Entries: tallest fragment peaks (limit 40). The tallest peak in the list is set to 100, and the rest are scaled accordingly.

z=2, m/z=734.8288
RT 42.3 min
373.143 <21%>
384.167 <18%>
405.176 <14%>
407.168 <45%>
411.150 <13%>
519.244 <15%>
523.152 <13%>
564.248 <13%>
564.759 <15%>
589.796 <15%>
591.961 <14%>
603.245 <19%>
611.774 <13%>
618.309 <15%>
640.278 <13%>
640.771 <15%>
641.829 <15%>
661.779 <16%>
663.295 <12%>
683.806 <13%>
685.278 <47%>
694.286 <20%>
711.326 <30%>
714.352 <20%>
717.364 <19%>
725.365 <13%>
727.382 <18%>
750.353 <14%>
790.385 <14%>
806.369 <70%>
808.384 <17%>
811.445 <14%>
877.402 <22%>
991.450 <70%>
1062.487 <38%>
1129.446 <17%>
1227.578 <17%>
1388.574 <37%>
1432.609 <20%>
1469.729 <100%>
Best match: GWYANAGMVNEEK
Assignment confidence: almost certain
Molecular formula: C64H93N17O21S | Theoretical neutral mass: 1467.6453 Da | Error: -1.5 ppm
Fragment ions:
373.143 <21%> "none"
384.167 <18%> "none"
405.176 <14%> "none"
407.168 <45%> "b3"
411.150 <13%> "none"
519.244 <15%> "y4"
523.152 <13%> "none"
564.248 <13%> "none"
564.759 <15%> "none"
589.796 <15%> "none"
591.961 <14%> "none"
603.245 <19%> "none"
611.774 <13%> "none"
618.309 <15%> "y5"
640.278 <13%> "none"
640.771 <15%> "none"
641.829 <15%> "none"
661.779 <16%> "none"
663.295 <12%> "b6"
683.806 <13%> "none"
685.278 <47%> "none"
694.286 <20%> "none"
711.326 <30%> "none"
714.352 <20%> "none"
717.364 <19%> "none"
725.365 <13%> "none"
727.382 <18%> "none"
750.353 <14%> "none"
790.385 <14%> "none"
806.369 <70%> "y7"
808.384 <17%> "none"
811.445 <14%> "none"
877.402 <22%> "y8"
991.450 <70%> "y9"
1062.487 <38%> "y10"
1129.446 <17%> "none"
1227.578 <17%> "none"
1388.574 <37%> "none"
1432.609 <20%> "none"
1469.729 <100%> "none"

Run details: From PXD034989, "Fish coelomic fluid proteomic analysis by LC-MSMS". Cleavage enzyme: trypsin. Spectra from timsTOF Pro.